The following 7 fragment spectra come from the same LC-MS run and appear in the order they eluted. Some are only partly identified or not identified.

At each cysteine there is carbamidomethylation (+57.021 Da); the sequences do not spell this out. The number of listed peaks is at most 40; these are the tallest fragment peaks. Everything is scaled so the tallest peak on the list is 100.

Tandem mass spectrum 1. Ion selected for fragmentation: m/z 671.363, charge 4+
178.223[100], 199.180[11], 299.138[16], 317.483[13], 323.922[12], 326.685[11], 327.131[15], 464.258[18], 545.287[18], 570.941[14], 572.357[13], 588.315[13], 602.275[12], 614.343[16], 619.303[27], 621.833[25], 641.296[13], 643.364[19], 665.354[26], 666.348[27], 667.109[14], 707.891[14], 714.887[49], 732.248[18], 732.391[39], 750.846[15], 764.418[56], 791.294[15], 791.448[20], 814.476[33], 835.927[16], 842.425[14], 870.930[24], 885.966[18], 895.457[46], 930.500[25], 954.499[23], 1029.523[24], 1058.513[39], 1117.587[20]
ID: K(+114.04)VQAAQSEAKVVSQYHELVVQAR - leaning or KVQAAQSEAK(+114.04)VVSQYHELVVQAR - doubtful
The site of the modification is ambiguous.
Peak identities (top candidate):
572.357 → y5
621.833 → y10++
665.354 → y11++
667.109 → prec-NH3++++
714.887 → y12++
764.418 → y13++
814.476 → y7

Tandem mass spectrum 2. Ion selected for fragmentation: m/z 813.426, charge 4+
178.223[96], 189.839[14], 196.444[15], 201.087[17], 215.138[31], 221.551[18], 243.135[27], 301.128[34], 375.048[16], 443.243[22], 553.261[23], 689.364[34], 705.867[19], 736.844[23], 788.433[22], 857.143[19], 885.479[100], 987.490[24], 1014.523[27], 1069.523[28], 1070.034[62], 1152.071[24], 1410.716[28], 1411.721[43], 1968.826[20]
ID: ELAEQLGLSTGEKEK(+114.04)LPGELEPVQATQNK - doubtful or ELAEQLGLSTGEK(+114.04)EKLPGELEPVQATQNK - doubtful
The site of the modification is ambiguous.
Peak identities (top candidate):
201.087 → internal-AE
215.138 → a2
243.135 → b2
443.243 → y8++
553.261 → b5-H2O
689.364 → y6
705.867 → y13++
788.433 → y7
885.479 → y8
1014.523 → y9
1410.716 → y13
1411.721 → y13 iso1

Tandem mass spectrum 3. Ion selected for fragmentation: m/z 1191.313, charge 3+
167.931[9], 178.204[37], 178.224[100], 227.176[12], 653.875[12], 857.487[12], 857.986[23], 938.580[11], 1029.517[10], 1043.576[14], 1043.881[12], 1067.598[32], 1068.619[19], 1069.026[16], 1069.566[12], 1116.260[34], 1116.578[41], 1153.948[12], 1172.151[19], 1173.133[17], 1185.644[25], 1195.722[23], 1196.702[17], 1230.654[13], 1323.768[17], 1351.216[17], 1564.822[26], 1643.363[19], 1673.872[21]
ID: LIFAGK(+114.04)QLEDGRTLSDYNIQKESTLHLVLR - tentative
Peak identities:
227.176 → b2
653.875 → y11-NH3++
857.487 → y14++
857.986 → y14++ iso1
938.580 → y8
1116.578 → b19-NH3++
1172.151 → y20++
1185.644 → prec-NH3+++
1195.722 → y10
1323.768 → y11

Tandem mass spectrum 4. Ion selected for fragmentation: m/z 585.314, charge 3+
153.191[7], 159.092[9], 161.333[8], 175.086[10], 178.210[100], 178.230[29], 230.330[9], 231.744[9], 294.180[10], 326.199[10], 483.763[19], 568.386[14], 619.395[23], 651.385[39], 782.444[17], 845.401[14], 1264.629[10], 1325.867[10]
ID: VK(+114.04)DTFNGNLPFLFK - tentative
Peak identities:
294.180 → y2
326.199 → y5++
651.385 → y5

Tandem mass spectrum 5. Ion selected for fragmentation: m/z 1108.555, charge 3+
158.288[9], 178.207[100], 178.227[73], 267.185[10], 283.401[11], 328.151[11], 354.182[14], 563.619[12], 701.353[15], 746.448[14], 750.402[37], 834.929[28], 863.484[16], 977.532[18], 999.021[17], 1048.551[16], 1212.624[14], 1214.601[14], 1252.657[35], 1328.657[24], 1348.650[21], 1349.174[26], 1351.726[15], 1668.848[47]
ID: (+42.01)-SK(+114.04)QQPTQFINPETPGYVGFANLPNQVHR - fairly confident
Peak identities:
328.151 → internal-PET
354.182 → b2-H2O
750.402 → y6
834.929 → y15++
863.484 → y7
977.532 → y8
1048.551 → y9
1214.601 → b9
1252.657 → y11
1328.657 → b10
1351.726 → y12
1668.848 → y15

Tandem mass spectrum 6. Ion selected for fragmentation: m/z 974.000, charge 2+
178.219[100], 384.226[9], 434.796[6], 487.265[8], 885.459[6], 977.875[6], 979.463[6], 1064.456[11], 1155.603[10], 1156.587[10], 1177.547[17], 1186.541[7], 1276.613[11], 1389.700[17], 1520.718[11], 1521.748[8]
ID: AIK(+114.04)MLVLDEADEMLNK - fairly confident
Peak identities:
1064.456 → y9
1177.547 → y10
1276.613 → y11
1389.700 → y12
1520.718 → y13

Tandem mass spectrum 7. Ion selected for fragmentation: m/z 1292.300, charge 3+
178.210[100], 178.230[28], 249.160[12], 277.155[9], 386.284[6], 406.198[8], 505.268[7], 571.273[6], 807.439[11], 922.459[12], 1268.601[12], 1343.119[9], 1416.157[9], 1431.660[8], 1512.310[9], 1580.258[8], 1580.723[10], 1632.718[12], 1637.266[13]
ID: YLEVVLNTLQQASQAQVDK(+114.04)SDYDMVDYLNELR - tentative
Peak identities:
249.160 → a2
277.155 → b2
406.198 → b3
505.268 → b4
807.439 → y6
922.459 → y7
1343.119 → y22-NH3++
1632.718 → y13

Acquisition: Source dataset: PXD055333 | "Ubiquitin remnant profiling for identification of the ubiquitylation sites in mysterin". Organism: Homo sapiens. Conditions of this sample: strain: HEK293T; material: cells; genotype: mysterin RING finger mutant (H4014N) overexpression; extract: K-ε-GG ubiquitin remnant peptide enrichment. Proteins were subjected to digestion with trypsin. Acquisition details: instrument Orbitrap Fusion Lumos, fragmentation HCD.